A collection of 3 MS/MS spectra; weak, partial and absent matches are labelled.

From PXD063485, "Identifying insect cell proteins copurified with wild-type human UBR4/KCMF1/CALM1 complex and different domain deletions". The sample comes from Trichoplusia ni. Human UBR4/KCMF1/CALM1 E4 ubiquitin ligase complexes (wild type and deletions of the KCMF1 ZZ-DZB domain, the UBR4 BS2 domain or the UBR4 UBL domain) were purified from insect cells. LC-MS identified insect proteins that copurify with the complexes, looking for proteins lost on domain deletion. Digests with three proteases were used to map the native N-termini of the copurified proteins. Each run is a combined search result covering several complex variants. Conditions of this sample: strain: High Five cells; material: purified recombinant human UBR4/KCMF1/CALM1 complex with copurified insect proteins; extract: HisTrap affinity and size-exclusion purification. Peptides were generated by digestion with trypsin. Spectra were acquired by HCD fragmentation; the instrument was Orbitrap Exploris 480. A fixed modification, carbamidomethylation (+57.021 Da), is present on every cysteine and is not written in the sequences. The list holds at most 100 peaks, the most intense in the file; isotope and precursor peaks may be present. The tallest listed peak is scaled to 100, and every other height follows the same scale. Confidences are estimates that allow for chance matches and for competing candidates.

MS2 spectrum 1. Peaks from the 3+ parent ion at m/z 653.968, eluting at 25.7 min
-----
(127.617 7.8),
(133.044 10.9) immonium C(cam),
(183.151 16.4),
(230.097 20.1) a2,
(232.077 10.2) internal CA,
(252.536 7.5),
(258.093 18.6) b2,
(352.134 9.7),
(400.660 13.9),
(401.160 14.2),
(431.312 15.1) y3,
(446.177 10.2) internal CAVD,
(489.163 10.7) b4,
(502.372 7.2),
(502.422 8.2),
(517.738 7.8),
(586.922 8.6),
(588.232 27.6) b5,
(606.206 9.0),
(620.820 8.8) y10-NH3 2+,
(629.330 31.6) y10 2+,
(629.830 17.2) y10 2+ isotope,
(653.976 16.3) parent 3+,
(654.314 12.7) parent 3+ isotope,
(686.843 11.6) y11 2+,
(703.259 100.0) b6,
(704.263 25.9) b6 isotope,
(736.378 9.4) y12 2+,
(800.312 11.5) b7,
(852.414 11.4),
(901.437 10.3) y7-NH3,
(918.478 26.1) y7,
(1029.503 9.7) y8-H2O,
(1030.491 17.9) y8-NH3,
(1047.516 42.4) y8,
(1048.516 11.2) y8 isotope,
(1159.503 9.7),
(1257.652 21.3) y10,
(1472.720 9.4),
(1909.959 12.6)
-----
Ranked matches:
1. PCCAVDPIENEEDRKK: 90%
PTMs: only the fixed ones

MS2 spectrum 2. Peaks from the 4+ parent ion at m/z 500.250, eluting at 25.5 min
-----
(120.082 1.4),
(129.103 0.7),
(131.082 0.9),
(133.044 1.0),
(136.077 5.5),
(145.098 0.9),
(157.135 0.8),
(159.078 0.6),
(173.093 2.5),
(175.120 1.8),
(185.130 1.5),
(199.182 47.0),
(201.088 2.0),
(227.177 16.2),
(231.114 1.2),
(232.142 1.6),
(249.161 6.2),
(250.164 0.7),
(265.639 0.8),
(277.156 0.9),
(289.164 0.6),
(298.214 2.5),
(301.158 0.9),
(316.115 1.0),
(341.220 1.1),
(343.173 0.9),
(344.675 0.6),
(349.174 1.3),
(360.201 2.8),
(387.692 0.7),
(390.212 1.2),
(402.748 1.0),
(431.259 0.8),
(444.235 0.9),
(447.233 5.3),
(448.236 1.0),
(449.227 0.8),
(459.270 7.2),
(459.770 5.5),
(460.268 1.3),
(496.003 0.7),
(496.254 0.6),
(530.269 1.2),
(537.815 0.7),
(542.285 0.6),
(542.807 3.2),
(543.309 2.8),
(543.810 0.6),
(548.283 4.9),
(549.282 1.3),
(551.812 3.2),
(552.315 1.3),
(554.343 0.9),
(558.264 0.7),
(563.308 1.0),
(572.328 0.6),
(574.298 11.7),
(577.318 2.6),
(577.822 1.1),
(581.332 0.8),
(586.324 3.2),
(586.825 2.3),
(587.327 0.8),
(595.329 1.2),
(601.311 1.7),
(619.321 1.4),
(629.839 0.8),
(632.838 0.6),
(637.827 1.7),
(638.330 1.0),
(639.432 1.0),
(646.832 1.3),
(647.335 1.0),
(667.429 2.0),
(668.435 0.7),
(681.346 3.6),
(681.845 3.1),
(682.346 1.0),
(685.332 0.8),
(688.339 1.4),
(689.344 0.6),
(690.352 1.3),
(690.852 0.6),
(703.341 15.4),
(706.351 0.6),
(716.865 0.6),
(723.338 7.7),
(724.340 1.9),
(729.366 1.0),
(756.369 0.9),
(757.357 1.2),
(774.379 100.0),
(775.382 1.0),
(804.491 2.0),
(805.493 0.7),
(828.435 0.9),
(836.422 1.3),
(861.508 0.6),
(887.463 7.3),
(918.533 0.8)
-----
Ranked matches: unidentified

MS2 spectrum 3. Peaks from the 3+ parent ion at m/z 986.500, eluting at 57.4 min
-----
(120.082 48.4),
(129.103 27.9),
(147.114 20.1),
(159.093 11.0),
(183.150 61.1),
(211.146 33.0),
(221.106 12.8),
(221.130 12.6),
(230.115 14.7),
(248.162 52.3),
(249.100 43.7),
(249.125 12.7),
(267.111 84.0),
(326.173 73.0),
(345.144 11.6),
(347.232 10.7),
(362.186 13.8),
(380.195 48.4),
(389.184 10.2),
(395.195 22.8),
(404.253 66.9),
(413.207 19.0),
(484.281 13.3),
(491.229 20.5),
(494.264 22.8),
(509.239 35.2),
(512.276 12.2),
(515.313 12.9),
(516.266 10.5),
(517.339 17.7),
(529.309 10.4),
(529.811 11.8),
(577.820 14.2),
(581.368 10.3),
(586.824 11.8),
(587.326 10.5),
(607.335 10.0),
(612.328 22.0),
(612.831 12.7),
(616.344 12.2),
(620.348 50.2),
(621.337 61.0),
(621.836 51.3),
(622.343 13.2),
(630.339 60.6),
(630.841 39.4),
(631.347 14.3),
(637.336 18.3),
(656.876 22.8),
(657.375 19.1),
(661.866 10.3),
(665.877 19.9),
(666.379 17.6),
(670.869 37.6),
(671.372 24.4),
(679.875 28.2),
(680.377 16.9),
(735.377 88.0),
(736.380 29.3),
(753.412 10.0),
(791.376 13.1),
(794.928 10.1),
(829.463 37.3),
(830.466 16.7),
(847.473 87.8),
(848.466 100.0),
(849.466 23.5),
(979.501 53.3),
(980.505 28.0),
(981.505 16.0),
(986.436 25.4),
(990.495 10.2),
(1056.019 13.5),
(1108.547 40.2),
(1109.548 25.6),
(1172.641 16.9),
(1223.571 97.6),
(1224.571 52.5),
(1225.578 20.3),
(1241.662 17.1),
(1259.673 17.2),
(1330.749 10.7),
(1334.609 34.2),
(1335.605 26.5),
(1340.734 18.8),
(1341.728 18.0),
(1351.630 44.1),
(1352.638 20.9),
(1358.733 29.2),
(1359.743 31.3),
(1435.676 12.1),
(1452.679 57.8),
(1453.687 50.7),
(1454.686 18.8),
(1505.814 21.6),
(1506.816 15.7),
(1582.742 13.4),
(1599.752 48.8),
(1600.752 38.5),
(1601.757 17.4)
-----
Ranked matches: unknown